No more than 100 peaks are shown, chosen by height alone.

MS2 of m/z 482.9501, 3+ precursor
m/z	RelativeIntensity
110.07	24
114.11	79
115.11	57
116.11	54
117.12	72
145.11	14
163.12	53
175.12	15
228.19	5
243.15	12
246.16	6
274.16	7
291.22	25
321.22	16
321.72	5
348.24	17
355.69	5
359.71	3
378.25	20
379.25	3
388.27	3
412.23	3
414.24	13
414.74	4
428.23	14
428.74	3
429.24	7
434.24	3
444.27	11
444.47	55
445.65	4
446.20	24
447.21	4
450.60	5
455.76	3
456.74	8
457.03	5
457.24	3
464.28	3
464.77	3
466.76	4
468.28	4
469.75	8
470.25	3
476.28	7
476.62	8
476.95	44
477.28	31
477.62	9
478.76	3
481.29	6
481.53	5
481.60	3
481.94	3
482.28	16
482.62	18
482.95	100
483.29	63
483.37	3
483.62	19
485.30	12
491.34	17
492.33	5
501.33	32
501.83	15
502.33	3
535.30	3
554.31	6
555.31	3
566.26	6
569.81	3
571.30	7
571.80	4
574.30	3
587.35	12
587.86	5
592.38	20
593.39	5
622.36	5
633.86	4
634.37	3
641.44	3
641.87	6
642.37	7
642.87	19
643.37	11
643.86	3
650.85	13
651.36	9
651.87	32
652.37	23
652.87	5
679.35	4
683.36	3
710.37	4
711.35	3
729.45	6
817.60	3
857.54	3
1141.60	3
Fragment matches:
* 291.22 = y1 +K[iTRAQ4plex]
* 378.25 = y2 +S
* 491.34 = y3 +L
* 592.38 = y4 +T
* 729.45 = y5 +H
* 501.33 = y6++ +K[iTRAQ4plex]
* 587.35 = y8++ +GD
* 274.16 = b1 +[iTRAQ4plex]-E
* 446.20 = b3 +GD
* 359.71 = b4++ +K[iTRAQ4plex]
* 428.23 = b5++ +H
* 478.76 = b6++ +T
* 535.30 = b7++ +L
* 492.33 = y6-H2O++
* 469.75 = b6-H2O++
* 569.81 = b8-H2O++
* 246.16 = a1
* 476.95 = precursor-H2O+++
* 482.95 = precursor+++
* 110.07 = immonium H
* 114.11 = tag reporter
* 115.11 = tag reporter
* 116.11 = tag reporter
* 117.12 = tag reporter
* 379.25 = y2 iso1
* 428.74 = b5++ iso1
* 447.21 = b3 iso1
* 470.25 = b6-H2O++ iso1
* 477.28 = precursor-H2O+++ iso1
* 477.62 = precursor-H2O+++ iso2
* 483.29 = precursor+++ iso1
* 483.62 = precursor+++ iso2
* 501.83 = y6++ iso1
* 502.33 = y6++ iso2
* 587.86 = y8++ iso1
* 593.39 = y4 iso1
Leading candidate: [iTRAQ4plex]-EGDK[iTRAQ4plex]HTLSK[iTRAQ4plex] (prob. 0.90)
Elemental formula: C54[13C]9H107N16[15N]3O19 | Mass error: +5.6 ppm | Backbone bonds with an ion: 7 of 8 | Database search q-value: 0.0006 | Stretches of unproven order: G2-D3

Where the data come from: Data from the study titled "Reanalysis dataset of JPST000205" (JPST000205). The sample was obtained from Homo sapiens. The sample: strain: HCT116; material: cells; health: colorectal cancer; itraq mix: metastatic clone (116, 117) vs non-metastatic parent clone (114, 115). Digestion of the proteins employed trypsin. MS instrument: LTQ Orbitrap Velos.